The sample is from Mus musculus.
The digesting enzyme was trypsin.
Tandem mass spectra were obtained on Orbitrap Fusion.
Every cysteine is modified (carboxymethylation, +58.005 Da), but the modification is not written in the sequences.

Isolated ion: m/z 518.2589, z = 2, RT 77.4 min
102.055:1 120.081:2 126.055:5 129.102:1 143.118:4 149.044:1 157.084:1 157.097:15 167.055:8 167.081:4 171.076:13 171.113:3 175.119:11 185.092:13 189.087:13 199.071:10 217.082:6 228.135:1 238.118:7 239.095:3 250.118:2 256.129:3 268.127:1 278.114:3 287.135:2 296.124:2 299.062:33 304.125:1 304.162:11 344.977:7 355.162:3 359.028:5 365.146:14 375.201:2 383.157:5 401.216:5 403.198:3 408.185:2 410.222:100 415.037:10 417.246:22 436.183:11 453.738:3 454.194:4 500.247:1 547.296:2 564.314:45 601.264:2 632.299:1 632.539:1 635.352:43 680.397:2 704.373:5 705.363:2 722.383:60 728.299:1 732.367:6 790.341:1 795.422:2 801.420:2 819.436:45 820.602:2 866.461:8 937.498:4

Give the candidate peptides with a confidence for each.
1) ESPSAFLER, probability 99%

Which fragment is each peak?
102.055 (a1), 120.081 (immonium F), 157.097 (internal SP-CO), 167.081 (internal SP-H2O), 175.119 (y1), 185.092 (internal SP), 189.087 (a2), 199.071 (b2-H2O), 217.082 (b2), 238.118 (internal PSA-H2O), 256.129 (internal PSA), 287.135 (y2-NH3), 296.124 (b3-H2O), 304.162 (y2), 383.157 (b4-H2O), 401.216 (y7-H2O 2+), 403.198 (internal PSAF), 410.222 (y7 2+), 417.246 (y3), 453.738 (y8 2+), 454.194 (b5-H2O), 564.314 (y4), 601.264 (b6-H2O), 635.352 (y5), 704.373 (y6-H2O), 705.363 (y6-NH3), 722.383 (y6), 801.420 (y7-H2O), 819.436 (y7)

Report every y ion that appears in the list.
y1, y2, y3, y4, y5, y6, y7 and y8.

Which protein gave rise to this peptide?
Gag-Pol polyprotein (gag-pro-pol, G4V4Z1), residues 361 to 369 (not unique: other genes encoding it, 13).

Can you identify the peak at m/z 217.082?
At m/z 217.082 the ion is b2, which denotes the first 2 residues (ES), charge 1+.

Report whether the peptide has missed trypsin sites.
Zero missed sites.